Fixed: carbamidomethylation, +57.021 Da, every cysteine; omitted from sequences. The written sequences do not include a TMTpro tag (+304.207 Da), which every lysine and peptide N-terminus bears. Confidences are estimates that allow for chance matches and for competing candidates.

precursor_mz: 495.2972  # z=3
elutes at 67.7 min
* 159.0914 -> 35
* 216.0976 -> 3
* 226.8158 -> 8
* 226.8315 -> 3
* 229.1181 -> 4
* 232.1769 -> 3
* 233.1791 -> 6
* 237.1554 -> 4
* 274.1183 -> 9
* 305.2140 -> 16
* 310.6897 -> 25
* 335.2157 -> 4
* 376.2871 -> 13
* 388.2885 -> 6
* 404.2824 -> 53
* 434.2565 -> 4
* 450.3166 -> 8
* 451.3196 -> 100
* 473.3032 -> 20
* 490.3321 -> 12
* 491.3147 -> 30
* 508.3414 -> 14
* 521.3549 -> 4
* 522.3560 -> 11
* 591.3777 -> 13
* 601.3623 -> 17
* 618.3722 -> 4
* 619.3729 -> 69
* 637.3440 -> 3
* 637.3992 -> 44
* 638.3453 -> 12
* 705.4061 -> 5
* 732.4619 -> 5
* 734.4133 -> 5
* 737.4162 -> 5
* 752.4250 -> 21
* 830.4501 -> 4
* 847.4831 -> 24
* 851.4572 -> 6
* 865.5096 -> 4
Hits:
  VSQLDWK (prob. 99%)
Intensity explained: 80%
Bond coverage: 6 of 6
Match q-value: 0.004
Observed mass: 1482.870 Da
Marked peaks: 451.32 is y1, 619.37 is b3, 404.28 is b1, 637.40 is y2, 159.09 is imm W, 491.31 is b2, 310.69 is y2-17(2+), 847.48 is b5, 752.43 is y3, 473.30 is b2-18, 601.36 is b3-18, 305.21 is cleaved tag, 376.29 is a1, 591.38 is a3, 732.46 is b4, 734.41 is y3-18, 830.45 is b5-17, 229.12 is internal LD, 865.51 is y4, 216.10 is internal SQ

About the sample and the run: Cleavage enzyme: trypsin. The data come from Orbitrap Fusion Lumos.